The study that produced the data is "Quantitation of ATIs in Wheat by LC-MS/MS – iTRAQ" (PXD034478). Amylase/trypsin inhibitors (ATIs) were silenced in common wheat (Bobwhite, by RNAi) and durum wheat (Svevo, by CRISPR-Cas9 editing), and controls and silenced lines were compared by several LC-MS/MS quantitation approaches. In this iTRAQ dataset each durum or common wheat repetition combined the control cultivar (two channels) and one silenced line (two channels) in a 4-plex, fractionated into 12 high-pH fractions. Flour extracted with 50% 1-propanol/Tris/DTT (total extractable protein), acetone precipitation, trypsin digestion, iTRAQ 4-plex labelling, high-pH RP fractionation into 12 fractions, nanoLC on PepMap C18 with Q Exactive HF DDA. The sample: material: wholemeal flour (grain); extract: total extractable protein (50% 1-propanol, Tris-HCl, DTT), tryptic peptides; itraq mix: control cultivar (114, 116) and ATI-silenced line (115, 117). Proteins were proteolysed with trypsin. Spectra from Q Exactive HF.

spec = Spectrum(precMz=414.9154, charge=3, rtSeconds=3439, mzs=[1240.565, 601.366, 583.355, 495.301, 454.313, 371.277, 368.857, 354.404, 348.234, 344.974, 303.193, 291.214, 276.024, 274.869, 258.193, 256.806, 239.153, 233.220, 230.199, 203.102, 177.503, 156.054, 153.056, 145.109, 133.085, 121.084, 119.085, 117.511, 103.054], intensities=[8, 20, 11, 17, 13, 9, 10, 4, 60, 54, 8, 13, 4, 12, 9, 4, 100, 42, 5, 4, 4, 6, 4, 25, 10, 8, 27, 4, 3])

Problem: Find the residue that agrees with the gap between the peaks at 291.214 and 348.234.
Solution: Gap of 57.020 observed, consistent with residue mass 57.021 for glycine (G).

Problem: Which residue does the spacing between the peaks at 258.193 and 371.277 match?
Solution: The gap amounts to 113.084; the matching residue is leucine or isoleucine (L/I) at residue mass 113.084.

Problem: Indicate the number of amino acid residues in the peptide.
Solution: Length: 8 residues.

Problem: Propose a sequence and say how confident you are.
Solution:
  (itraq4)-IITEFFGK(itraq4) 0.99

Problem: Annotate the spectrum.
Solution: cleaved tag at 145.11; a1 at 230.20; b1 at 258.19; y1 at 291.21; y2 at 348.23; b2 at 371.28; b3-H2O at 454.31; y3 at 495.30; b4-H2O at 583.36; b4 at 601.37